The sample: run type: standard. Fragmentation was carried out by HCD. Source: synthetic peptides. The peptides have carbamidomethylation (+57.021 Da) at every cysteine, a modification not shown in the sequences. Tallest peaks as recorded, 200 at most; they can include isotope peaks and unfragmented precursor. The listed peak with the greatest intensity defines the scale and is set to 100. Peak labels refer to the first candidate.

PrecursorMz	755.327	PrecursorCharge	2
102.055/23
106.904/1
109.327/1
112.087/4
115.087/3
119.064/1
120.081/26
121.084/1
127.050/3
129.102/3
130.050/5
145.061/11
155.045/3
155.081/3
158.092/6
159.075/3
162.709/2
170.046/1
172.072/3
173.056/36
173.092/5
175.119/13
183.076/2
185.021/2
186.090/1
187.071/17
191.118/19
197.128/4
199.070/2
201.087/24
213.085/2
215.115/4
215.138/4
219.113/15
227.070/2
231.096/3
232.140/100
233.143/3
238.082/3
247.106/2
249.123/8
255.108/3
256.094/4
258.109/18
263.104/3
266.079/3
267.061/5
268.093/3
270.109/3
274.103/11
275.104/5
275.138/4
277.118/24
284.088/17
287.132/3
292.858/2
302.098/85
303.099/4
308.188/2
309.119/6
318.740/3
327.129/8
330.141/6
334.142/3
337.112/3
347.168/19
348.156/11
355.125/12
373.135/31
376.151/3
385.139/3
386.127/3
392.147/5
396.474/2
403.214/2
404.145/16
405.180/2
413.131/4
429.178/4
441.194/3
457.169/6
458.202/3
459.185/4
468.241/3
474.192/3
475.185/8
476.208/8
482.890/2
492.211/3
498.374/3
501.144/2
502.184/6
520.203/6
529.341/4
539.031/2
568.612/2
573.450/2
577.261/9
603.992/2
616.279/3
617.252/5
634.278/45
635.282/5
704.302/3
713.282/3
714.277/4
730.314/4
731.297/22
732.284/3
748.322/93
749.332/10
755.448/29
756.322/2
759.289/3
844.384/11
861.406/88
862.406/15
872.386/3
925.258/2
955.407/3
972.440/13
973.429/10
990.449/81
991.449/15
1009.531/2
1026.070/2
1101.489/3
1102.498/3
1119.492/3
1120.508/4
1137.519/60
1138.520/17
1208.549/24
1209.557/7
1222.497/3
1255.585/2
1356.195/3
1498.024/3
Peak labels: 232.140 -> y2+; 748.322 -> y7+; 861.406 -> y8+; 302.098 -> b3+; 990.449 -> y9+; 1137.519 -> y10+; 634.278 -> y6+; 173.056 -> b2+; 373.135 -> b4+; 120.081 -> Imm-F; 1208.549 -> y11+; 201.087 -> internal EA; 277.118 -> internal FE; 102.055 -> Imm-E; 731.297 -> y7-NH3+; 191.118 -> internal AF-CO; 347.168 -> y3+; 258.109 -> internal GEA; 187.071 -> internal GE; 1138.520 -> y10+ 13C; 284.088 -> b3-H2O+; 862.406 -> y8+ 13C; 991.449 -> y9+ 13C; 219.113 -> internal AF; 972.440 -> y9-H2O+; 175.119 -> y1+; 355.125 -> b4-H2O+; 145.061 -> a2+; 274.103 -> a3+; 844.384 -> y8-NH3+; 348.156 -> internal EAF; 973.429 -> y9-NH3+; 577.261 -> y5+; 249.123 -> internal FE-CO; 476.208 -> y4+; 1209.557 -> y11+ 13C; 520.203 -> b5+; 330.141 -> y3-NH3+; 158.092 -> y1-NH3+; 617.252 -> y6-NH3+; 635.282 -> y6+ 13C; 173.092 -> internal EA-CO; 303.099 -> b3+ 13C; 459.185 -> y4-NH3+; 215.115 -> y2-NH3+; 112.087 -> Imm-R-NH3; 730.314 -> y7-H2O+; 159.075 -> internal GT; 233.143 -> y2+ 13C; 231.096 -> internal TE; 458.202 -> y4-H2O+; 492.211 -> a5+; 172.072 -> internal NG; 155.045 -> b2-H2O+; 213.085 -> internal TE-H2O; 183.076 -> internal EA-H2O; 121.084 -> Imm-F 13C
Rank 1: DGEAFEINGTEDGR (0.99)
Explained intensity: 79%
Backbone bonds with an ion: 12 of 13